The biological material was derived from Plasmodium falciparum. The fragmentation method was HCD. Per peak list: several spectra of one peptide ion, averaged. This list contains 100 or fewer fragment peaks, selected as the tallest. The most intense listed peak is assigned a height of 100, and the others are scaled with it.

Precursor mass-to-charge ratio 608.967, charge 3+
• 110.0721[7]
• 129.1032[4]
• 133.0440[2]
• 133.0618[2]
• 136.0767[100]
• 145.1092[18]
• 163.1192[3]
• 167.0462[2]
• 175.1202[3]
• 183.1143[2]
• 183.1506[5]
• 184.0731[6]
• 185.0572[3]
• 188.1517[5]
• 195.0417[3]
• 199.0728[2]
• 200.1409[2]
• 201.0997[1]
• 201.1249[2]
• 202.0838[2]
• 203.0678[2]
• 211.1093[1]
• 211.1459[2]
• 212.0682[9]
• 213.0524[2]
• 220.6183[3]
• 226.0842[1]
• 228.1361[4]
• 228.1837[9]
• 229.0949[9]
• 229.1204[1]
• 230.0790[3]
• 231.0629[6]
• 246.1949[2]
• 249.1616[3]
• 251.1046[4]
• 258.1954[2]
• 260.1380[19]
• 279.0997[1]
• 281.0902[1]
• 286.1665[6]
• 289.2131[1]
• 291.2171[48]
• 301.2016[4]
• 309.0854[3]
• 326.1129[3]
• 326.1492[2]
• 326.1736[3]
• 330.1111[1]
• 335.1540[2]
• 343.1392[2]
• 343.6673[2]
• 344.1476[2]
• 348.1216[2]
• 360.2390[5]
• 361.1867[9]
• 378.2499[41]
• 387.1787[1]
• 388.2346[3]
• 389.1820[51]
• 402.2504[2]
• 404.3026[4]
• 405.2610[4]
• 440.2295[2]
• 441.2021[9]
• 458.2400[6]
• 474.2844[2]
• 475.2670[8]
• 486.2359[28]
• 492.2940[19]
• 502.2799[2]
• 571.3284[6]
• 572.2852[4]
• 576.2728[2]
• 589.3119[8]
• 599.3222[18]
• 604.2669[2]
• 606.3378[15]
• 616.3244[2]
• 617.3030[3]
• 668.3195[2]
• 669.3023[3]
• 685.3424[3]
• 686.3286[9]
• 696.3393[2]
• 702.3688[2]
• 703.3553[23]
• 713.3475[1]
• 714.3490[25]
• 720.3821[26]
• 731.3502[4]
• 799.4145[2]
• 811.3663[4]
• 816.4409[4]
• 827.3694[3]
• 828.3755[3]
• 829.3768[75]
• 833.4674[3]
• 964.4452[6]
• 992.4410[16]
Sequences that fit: {"[+144.1021]-DEPIDDYINNNSK[+144.1021]": "99%"}
Modifications: an iTRAQ 4-plex tag on the N-terminus and an iTRAQ 4-plex tag on K13
Calculated mass: 1823.8781 Da
Matched intensity: 80%
Bonds covered: 12 of 12
Order not fixed by the main ion series: none
Peak assignments: [(136.0767, "immonium Y"), (145.1092, "tag ion"), (183.1506, "int PI-CO"), (184.0731, "int NS-H2O"), (200.1409, "int IN-CO"), (201.0997, "int NN-CO"), (201.1249, "int ID-CO"), (202.0838, "int NS"), (203.0678, "int DD-CO"), (211.1459, "int PI"), (228.1361, "int IN"), (229.0949, "int NN"), (229.1204, "int ID"), (231.0629, "int DD"), (251.1046, "int DY-CO"), (260.1380, "b1"), (279.0997, "int DY"), (291.2171, "y1"), (326.1736, "int PID"), (343.1392, "int NNN"), (344.1476, "int IDD"), (360.2390, "y2-H2O"), (361.1867, "a2"), (378.2499, "y2"), (389.1820, "b2"), (441.2021, "int PIDD"), (458.2400, "a3"), (474.2844, "y3-H2O"), (475.2670, "y3-NH3"), (486.2359, "b3"), (492.2940, "y3"), (571.3284, "a4"), (589.3119, "y4-NH3"), (599.3222, "b4"), (604.2669, "int PIDDY"), (606.3378, "y4"), (696.3393, "b5-H2O"), (702.3688, "y5-H2O"), (703.3553, "y5-NH3"), (714.3490, "b5"), (720.3821, "y5"), (811.3663, "b6-H2O"), (816.4409, "y6-NH3"), (829.3768, "b6"), (833.4674, "y6"), (964.4452, "a7"), (992.4410, "b7")]